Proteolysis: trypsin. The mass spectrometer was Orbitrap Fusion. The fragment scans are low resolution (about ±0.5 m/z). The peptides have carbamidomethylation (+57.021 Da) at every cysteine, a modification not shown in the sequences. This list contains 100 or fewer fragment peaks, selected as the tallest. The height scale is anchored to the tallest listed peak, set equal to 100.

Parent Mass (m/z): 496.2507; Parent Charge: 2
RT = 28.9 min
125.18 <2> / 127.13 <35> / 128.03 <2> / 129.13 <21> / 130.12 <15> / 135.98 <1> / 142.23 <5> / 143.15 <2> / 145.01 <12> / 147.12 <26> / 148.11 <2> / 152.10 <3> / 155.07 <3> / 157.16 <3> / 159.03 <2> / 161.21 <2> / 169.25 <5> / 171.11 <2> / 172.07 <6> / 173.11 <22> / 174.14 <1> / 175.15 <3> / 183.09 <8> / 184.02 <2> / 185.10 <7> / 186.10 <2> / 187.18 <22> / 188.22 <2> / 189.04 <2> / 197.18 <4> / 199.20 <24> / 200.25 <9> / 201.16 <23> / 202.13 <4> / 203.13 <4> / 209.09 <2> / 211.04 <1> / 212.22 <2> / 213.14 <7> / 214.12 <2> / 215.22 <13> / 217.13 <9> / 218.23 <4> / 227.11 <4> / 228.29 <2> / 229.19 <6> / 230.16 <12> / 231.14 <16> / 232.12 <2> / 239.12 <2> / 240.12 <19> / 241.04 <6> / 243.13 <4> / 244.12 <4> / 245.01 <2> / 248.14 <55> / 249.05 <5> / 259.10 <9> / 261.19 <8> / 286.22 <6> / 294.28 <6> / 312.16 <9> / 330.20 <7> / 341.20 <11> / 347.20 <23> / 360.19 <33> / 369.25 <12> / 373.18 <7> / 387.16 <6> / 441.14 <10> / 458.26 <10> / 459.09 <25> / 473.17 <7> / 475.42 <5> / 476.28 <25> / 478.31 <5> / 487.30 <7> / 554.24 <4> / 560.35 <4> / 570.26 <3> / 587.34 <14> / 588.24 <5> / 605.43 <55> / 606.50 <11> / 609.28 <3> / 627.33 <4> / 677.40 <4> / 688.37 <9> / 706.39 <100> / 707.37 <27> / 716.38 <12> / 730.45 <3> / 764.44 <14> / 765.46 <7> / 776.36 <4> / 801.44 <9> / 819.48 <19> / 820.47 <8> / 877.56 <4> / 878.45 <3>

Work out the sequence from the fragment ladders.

A neutral mass of 990.487 Da follows from the precursor at m/z 496.2507 with charge 2+.

y ladder (C-terminus first), start = water + proton (19.018):
y1 147.12: +128.10 = K/Q
y2 248.14: +101.02 = T
y3 347.20: +99.06 = V
y4 476.28: +129.08 = E
y5 605.43: +129.15 = E
y6 706.39: +100.96 = T
y7 819.48: +113.09 = L/I
Gap between the last y ion and the whole peptide (MH+): 172.01 = a mass that would fit A + T, or D + G

Stepping through the b ions from the N-terminus, beginning from a proton (1.007):
b2 173.11: +172.10 = a mass that would fit A + T, or D + G
b3 286.22: +113.11 = L/I
b4 387.16: +100.94 = T

That gives [172.10 Da]LTEEVT(K/Q); these steps do not settle the rest. L = Leu or Ile.

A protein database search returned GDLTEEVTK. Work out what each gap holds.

172.10 = GD (calculated 172.048)
Peptide mass: 990.487 Da (calculated).

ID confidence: very strong
Assignments: 129.13 [y(1)-H2O], 145.01 [a(2)], 147.12 [y(1)], 155.07 [b(2)-H2O], 173.11 [b(2)], 230.16 [y(2)-H2O], 231.14 [y(2)-NH3], 248.14 [y(2)], 286.22 [b(3)], 330.20 [y(3)-NH3], 347.20 [y(3)], 369.25 [b(4)-H2O], 387.16 [b(4)], 458.26 [y(4)-H2O], 476.28 [y(4)], 587.34 [y(5)-H2O], 605.43 [y(5)], 606.50 [y(5) isotope], 627.33 [b(6)-H2O], 688.37 [y(6)-H2O], 706.39 [y(6)], 707.37 [y(6) isotope], 716.38 [a(7)], 801.44 [y(7)-H2O], 819.48 [y(7)], 820.47 [y(7) isotope]